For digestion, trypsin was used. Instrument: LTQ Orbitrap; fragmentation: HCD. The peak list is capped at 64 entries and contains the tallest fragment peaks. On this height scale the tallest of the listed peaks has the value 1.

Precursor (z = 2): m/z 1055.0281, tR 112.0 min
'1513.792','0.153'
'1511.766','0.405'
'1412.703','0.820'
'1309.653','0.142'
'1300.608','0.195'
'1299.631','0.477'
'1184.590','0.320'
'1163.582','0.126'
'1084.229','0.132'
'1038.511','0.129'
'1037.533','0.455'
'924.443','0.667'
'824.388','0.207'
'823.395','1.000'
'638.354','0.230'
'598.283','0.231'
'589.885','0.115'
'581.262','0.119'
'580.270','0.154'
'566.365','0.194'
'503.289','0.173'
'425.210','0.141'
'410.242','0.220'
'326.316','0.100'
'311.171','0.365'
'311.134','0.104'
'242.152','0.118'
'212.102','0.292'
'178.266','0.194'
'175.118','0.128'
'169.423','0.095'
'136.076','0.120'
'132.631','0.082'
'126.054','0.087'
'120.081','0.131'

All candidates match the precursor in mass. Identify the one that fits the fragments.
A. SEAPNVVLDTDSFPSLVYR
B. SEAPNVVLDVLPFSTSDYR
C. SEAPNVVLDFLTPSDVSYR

C.

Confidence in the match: confident
Peaks accounted for:
120.081,imm F
136.076,imm Y
175.118,y1
212.102,int(PN)
311.171,int(PNV)
410.242,int(PNVV)
425.210,y3
580.270,b6-H2O
581.262,b6-NH3
598.283,b6
638.354,int(PNVVLD)
823.395,y7
924.443,y8
1037.533,y9
1184.590,y10
1299.631,y11
1412.703,y12
1511.766,y13